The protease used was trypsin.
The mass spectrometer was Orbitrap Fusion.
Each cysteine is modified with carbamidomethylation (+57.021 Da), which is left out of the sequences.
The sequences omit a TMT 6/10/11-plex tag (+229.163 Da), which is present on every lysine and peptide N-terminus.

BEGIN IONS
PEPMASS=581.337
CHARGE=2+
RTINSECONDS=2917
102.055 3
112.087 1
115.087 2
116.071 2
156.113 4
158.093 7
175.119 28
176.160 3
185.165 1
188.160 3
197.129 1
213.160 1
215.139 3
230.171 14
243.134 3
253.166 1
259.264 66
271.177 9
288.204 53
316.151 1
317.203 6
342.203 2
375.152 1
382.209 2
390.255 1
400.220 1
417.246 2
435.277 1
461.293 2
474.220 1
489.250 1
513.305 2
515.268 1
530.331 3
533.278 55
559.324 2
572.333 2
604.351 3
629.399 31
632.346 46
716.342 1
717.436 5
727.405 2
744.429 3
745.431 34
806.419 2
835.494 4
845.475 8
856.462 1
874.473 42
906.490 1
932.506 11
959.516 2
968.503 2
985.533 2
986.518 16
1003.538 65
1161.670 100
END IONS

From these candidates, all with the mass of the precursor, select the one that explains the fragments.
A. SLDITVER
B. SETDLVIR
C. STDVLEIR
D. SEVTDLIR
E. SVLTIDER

Select C (STDVLEIR).

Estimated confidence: confident
Annotated peaks: imm(E) 102.055 | imm(R-NH3) 112.087 | y1-NH3+ 158.093 | y1+ 175.119 | internal VL-CO 185.165 | internal VL 213.160 | internal LE-CO 215.139 | cleaved tag 230.171 | internal LE 243.134 | y2-NH3+ 271.177 | y2+ 288.204 | internal TDV 316.151 | b1+ 317.203 | internal VLE 342.203 | a2+ 390.255 | y3-NH3+ 400.220 | y3+ 417.246 | y4-NH3+ 513.305 | b3-H2O+ 515.268 | y4+ 530.331 | b3+ 533.278 | parent-H2O++ 572.333 | a4+ 604.351 | y5+ 629.399 | b4+ 632.346 | a5+ 717.436 | y6+ 744.429 | b5+ 745.431 | y7+ 845.475 | b6-H2O+ 856.462 | b6+ 874.473 | parent+ 1161.670